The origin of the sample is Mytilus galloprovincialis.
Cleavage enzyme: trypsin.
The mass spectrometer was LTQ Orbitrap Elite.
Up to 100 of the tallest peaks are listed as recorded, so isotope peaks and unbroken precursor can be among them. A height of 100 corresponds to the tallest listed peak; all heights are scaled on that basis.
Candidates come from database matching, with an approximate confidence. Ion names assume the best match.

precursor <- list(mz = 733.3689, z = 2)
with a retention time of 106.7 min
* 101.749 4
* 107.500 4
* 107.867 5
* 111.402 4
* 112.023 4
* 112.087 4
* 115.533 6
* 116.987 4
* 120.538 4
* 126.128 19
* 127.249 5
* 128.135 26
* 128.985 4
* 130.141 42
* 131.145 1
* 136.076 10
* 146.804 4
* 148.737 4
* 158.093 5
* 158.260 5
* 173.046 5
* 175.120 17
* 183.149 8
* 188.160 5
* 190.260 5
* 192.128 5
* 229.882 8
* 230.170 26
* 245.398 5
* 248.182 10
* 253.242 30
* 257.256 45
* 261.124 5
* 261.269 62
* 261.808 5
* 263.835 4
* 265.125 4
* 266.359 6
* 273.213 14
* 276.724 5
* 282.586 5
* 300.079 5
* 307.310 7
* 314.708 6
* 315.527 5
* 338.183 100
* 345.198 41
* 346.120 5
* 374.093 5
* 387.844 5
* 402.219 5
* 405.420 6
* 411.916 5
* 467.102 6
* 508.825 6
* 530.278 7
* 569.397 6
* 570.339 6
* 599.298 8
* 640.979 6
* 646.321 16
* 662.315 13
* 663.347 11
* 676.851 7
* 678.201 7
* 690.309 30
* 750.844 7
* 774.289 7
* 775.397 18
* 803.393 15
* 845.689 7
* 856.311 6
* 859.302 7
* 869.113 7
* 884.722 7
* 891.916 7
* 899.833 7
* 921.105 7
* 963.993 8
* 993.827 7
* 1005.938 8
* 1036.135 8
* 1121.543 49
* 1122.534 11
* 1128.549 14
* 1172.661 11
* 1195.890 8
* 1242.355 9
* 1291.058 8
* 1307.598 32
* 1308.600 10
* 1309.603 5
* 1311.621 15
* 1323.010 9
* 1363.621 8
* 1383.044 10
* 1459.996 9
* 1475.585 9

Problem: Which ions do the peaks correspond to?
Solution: 112.087 [R-NH3 immonium] | 126.128 [reporter ion] | 128.135 [reporter ion] | 130.141 [reporter ion] | 131.145 [reporter ion] | 136.076 [Y immonium] | 158.093 [y1-NH3] | 175.120 [y1] | 230.170 [intact tag] | 338.183 [y2] | 345.198 [b1] | 346.120 [internal-GQC(+57.02)] | 402.219 [b2] | 530.278 [b3] | 646.321 [y5-NH3] | 662.315 [a4] | 663.347 [y5] | 690.309 [b4] | 775.397 [a5] | 803.393 [b5] | 1121.543 [y9] | 1128.549 [b8]

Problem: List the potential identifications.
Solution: (+229.16)-N(+0.98)GQC(+57.02)IPIDYR (near certain, 99%)